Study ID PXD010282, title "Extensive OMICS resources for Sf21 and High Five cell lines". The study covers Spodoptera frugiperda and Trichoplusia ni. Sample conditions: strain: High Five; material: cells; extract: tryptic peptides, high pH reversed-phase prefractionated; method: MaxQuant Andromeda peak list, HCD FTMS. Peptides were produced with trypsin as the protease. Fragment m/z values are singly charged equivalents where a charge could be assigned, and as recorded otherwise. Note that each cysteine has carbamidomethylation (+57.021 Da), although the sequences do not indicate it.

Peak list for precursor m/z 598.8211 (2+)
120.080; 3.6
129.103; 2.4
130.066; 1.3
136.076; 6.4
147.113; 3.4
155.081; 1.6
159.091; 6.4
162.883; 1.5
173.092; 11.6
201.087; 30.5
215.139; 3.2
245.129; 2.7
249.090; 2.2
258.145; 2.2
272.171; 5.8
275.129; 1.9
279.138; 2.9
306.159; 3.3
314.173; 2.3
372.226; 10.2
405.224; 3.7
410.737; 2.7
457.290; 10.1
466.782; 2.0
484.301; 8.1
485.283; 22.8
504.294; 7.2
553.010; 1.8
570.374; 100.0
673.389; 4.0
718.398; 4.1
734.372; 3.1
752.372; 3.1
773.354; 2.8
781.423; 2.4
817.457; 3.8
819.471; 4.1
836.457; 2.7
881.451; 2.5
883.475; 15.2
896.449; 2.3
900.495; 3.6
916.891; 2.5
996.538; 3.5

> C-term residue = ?
L/I = leucine or isoleucine.

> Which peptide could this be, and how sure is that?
{"AELPAHVVTM(ox)L": "confident"}

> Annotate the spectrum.
173.09 = a2, 201.09 = b2, 215.14 = y2-64, 279.14 = y2, 306.16 = internal-PAH, 314.17 = b3, 405.22 = internal-PAHV, 504.29 = internal-PAHVV, 718.40 = b7, 817.46 = b8, 819.47 = y8-64, 883.48 = y8, 900.50 = b9-18

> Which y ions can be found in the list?
y2 and y8.

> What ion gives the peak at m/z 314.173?
The peak at m/z 314.173 comes from b3, that is, the first 3 residues (AEL), charge 1+.

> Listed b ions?
b2, b3, b7 and b8.